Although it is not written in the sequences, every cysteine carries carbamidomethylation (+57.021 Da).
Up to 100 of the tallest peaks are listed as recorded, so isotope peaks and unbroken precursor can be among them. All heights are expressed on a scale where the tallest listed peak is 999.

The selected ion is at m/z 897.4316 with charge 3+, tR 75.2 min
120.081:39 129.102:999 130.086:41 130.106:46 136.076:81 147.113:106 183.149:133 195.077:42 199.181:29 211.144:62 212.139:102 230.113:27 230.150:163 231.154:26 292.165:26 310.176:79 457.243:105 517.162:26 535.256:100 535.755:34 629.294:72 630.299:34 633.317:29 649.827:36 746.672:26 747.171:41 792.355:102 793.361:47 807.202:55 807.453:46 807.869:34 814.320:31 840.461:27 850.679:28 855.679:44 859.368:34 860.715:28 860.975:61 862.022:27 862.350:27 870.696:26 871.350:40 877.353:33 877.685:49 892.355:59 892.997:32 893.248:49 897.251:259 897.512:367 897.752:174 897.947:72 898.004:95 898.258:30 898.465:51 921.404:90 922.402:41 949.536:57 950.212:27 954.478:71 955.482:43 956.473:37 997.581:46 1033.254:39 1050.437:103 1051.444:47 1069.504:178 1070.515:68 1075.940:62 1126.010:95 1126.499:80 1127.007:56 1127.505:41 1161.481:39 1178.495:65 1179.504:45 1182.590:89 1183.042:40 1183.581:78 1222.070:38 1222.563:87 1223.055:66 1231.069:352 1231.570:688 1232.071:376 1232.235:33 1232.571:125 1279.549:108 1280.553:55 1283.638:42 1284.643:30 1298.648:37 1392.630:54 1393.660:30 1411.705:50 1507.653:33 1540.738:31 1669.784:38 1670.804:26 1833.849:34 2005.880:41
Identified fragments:
ion	m/z
y1	147.11
y2	310.18
y3	457.24
y5	629.29
y6	792.36
y7	921.40
y8	1050.44
y9	1178.50
y10	1279.55
y11	1392.63
y12	1507.65
y18++	1126.01
y20++	1231.07
b2	230.15
b11	1298.65
b11++	649.83
y1-H2O	129.10
y1-NH3	130.09
y2-H2O	292.17
y9-NH3	1161.48
y20-H2O++	1222.07
y20-NH3++	1222.56
b2-H2O	212.14
imm(F)	120.08
imm(Y)	136.08
y1-H2O 13C	130.11
b2 13C	231.15
y5 13C	630.30
y6 13C	793.36
y7 13C	922.40
y8 13C	1051.44
y9 13C	1179.50
y20-NH3++ 13C	1223.06
y20++ 13C	1231.57
y20++ 13C2	1232.07
y20++ 13C3	1232.57
y10 13C	1280.55
Hits: {"TKPIWTRNADDITQEEYGDFYK": "near certain"}
Chemical formula: C121H176N30O40 | Precursor mass error: +2.6 ppm | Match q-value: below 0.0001 | From protein: Heat shock protein 83 (LOC113496266, A0A7E5VSK5) | Protein's organism: Trichoplusia ni | Observed mass: 2689.273 Da | Residues whose order the peaks leave open: T1-K2, P3-I4, W5-D10, G18-D19

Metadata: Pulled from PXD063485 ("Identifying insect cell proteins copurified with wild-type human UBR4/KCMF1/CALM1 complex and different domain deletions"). The sample was sourced from Trichoplusia ni. Recorded for this sample: strain: High Five cells; material: purified recombinant human UBR4/KCMF1/CALM1 complex with copurified insect proteins; extract: HisTrap affinity and size-exclusion purification. Proteins were cut into peptides with trypsin. The measurements used Orbitrap Exploris 480 as the mass spectrometer and HCD for fragmentation.